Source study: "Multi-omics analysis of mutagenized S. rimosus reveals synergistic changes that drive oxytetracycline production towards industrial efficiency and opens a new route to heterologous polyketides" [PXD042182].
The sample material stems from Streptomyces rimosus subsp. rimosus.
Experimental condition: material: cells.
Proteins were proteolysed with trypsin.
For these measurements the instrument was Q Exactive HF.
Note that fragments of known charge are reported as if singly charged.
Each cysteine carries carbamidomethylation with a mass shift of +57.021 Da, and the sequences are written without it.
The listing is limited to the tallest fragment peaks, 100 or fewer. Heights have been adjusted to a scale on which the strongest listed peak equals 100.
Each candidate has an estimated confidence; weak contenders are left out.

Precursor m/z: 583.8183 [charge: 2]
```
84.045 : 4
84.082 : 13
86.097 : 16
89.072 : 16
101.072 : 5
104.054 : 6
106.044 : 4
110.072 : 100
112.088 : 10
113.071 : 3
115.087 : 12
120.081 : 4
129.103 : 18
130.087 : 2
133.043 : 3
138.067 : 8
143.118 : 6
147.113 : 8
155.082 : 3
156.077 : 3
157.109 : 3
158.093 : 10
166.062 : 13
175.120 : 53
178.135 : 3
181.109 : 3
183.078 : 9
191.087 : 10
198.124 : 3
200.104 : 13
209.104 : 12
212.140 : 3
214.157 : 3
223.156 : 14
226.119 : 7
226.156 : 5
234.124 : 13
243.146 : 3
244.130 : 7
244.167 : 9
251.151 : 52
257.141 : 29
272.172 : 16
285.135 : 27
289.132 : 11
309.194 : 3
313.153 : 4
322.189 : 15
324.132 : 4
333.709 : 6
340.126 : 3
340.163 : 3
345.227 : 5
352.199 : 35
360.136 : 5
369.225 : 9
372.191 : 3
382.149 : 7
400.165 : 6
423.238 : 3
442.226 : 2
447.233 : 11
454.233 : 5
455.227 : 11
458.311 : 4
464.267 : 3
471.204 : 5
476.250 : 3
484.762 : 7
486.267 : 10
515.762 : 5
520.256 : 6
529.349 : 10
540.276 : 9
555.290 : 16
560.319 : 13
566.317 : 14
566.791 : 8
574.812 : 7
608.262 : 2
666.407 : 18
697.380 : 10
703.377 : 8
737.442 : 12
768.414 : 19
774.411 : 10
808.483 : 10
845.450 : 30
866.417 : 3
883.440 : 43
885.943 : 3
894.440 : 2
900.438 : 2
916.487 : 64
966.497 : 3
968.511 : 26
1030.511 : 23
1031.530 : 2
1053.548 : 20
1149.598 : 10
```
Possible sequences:
#1 LHAAASAIQER	0.99
Mods: none
Elemental formula: C49H83N17O16
Precursor mass error: +1.4 ppm
Bond coverage: 6 of 10
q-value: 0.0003
Protein match: Adenine DNA glycosylase (mutY, A0ABY3Z1C8)
Taxon: Streptomyces rimosus
Precursor neutral mass: 1165.622 Da
Residues the ladder does not order: S6-E10
Fragment matches:
175.12  y1
703.38  y6
774.41  y7
845.45  y8
916.49  y9
1053.55  y10
251.15  b2
322.19  b3
464.27  b5
157.11  y1-18
158.09  y1-17
423.24  b9-18(2+)
223.16  a2
574.81  precursor-18(2+)
84.05  imm. E-18
86.10  imm. L/I
101.07  imm. Q
110.07  imm. H
112.09  imm. R-17